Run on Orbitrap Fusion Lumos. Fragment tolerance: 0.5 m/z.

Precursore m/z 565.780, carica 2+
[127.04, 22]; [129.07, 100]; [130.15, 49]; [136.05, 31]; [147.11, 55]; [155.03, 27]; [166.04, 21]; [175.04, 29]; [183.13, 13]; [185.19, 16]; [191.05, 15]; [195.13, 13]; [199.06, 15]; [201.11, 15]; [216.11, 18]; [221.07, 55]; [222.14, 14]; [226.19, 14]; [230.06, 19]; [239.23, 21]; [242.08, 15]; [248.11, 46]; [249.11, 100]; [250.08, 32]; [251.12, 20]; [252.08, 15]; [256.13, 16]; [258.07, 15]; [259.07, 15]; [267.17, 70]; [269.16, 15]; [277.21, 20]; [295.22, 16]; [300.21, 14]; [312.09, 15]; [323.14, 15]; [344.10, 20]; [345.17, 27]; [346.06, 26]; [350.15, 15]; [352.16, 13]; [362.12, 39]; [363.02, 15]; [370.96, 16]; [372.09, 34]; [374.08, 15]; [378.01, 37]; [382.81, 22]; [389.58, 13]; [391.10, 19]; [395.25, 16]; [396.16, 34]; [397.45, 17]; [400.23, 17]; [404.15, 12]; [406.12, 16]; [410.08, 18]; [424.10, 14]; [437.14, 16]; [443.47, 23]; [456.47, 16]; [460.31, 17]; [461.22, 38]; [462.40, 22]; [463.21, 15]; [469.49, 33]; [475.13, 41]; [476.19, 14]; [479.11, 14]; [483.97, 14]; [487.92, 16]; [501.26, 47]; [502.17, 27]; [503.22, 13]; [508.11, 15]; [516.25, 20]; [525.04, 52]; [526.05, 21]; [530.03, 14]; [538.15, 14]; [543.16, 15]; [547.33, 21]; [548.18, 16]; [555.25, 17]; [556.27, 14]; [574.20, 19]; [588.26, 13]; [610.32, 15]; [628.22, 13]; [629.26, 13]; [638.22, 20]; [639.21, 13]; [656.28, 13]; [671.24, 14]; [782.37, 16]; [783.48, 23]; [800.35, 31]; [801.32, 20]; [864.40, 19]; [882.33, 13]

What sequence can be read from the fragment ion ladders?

Given a precursor m/z of 565.780 and a charge of 2+, the neutral mass equals 1129.545 Da.

Starting from water plus a proton (19.018), the y series reads from the C-terminus:
y1 147.11: +128.09 = K/Q
y2 248.11: +101.00 = T
y3 362.12: +114.01 = N
y4 475.13: +113.01 = L/I
y5 588.26: +113.13 = L/I
y7 864.40: +276.14 = perhaps E + F, or E + M(+15.99), or L/I + Y (order unknown)
What is left from the last y ion to MH+: 266.15 = perhaps C + Y, or E + H (order unknown)

b series, N-terminal residue first, counted from a proton (1.007):
b2 267.17: +266.16 = perhaps C + Y, or E + H (order unknown)
b3 396.16: +128.99 = E
b4 543.16: +147.00 = maybe F, or M(+15.99)
b5 656.28: +113.12 = L/I

Together the steps give [gap 266.16]E[gap 147.00]LLNT(K/Q), with each open stretch written as its mass. L stands for leucine or isoleucine, which have the same mass.

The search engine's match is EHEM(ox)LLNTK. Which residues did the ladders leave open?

266.16: EH, 266.102 by calculation
147.00: M(ox), 147.035 by calculation
Peptide mass: 1129.544 Da (calculated).

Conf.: 0.99
Explained peaks: y1-H2O = 129.07, y1 = 147.11, y2 = 248.11, b2-H2O = 249.11, b2 = 267.17, y3-NH3 = 345.17, y3 = 362.12, b3 = 396.16, y4 = 475.13, y4 M+1 = 476.19, y8^2+ = 501.26, b4 = 543.16, y5 = 588.26, b5-H2O = 638.22, b5 = 656.28, y7 = 864.40